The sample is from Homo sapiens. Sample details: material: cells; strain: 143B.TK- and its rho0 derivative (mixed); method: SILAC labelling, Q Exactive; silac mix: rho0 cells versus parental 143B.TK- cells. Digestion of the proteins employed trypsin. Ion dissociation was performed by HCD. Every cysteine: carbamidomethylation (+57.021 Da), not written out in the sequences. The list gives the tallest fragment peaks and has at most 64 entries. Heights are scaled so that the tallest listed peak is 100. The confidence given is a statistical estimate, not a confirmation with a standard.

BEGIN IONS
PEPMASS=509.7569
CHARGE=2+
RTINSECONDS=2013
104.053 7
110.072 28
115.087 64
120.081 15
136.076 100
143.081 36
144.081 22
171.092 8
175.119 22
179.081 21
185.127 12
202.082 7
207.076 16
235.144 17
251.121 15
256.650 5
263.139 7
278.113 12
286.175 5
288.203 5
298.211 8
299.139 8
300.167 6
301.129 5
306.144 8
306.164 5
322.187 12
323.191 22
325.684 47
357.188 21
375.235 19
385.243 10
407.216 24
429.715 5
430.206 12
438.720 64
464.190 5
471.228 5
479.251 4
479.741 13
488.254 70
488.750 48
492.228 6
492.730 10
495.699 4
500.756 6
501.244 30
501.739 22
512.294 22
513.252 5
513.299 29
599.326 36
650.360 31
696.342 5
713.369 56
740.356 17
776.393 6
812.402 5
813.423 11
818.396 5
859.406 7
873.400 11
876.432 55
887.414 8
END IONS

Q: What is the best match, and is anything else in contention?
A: (+43.01)-VYNSHSLR
Match probability: 99%
Other candidates: none close

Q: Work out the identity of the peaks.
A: 110.072 is imm H, 115.087 is a1, 136.076 is imm Y, 143.081 is b1, 175.119 is y1, 202.082 is NS internal, 256.650 is y4^2, 278.113 is YN internal, 288.203 is y2, 300.167 is y5^2, 306.144 is b2, 357.188 is y6^2, 375.235 is y3, 429.715 is y7-18^2, 430.206 is y7-17^2, 438.720 is y7^2, 500.756 is prec-18^2, 501.244 is prec-17^2, 512.294 is y4, 599.326 is y5, 696.342 is y6-17, 713.369 is y6, 859.406 is y7-17, 876.432 is y7